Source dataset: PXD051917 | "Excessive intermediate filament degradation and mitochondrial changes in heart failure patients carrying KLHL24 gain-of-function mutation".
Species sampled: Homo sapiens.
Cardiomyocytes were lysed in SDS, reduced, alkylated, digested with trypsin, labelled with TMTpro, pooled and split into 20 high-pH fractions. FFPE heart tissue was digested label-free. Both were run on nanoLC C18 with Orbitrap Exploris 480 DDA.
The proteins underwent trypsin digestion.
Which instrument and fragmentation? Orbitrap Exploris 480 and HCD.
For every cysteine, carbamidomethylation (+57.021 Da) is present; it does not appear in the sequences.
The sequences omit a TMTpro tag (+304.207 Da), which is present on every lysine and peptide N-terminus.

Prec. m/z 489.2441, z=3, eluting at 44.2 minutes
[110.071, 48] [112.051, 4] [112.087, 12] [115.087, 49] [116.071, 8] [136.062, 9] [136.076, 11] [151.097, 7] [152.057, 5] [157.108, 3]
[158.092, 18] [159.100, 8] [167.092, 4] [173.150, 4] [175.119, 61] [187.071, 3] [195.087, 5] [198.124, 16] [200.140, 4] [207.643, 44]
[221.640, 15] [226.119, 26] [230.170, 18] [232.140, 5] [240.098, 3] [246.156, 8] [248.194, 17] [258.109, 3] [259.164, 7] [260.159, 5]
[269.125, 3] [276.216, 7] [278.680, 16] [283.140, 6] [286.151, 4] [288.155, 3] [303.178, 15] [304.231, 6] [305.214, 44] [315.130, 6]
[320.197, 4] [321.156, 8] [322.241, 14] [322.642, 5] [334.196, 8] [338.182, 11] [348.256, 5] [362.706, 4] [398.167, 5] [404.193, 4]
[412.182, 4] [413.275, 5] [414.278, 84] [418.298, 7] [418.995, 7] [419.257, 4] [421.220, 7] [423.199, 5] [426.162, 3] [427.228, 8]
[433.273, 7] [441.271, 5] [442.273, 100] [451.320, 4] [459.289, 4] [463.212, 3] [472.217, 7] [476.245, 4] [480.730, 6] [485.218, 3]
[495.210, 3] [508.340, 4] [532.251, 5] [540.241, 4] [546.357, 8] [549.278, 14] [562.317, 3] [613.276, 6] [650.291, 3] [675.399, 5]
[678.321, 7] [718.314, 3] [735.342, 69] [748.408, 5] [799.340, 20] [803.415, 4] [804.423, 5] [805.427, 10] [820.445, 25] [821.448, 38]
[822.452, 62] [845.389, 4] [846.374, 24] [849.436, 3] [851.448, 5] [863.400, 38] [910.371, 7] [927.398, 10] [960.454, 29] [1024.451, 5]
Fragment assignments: immonium H (110.071); immonium R-NH3 (112.087); immonium Y (136.076); y_1-H2O (157.108); y_1-NH3 (158.092); y_1 (175.119); b_1++ (221.640); int. PQG (283.140); whole tag (305.214); int. QGE (315.130); y_2-NH3 (321.156); b_3++ (334.196); y_2 (338.182); b_4++ (362.706); int. PQGE (412.182); a_1 (414.278); y_3-CH4SO (421.220); b_5++ (427.228); b_1 (442.273); y_3 (485.218); int. PQGEQ (540.241); y_4-CH4SO (549.278); y_4 (613.276); y_5-CH4SO (678.321); y_6-CH4SO (735.342); y_6 (799.340); y_7-CH4SO (863.400); y_7-NH3 (910.371); y_7 (927.398); y_8-CH4SO (960.454); y_8 (1024.451)
Putative IDs:
1) HPQGEQM[+15.9949]YR (almost certain)
Modifications: oxidation on M7
Mass error: +0.0 ppm
Intensity explained: 51%
Bond coverage: 8 of 8
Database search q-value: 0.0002
Protein: Plectin (PLEC, Q15149)
Location: 601-609
Species: Homo sapiens
Observed mass: 1464.710 Da
Residues the ladder does not order: none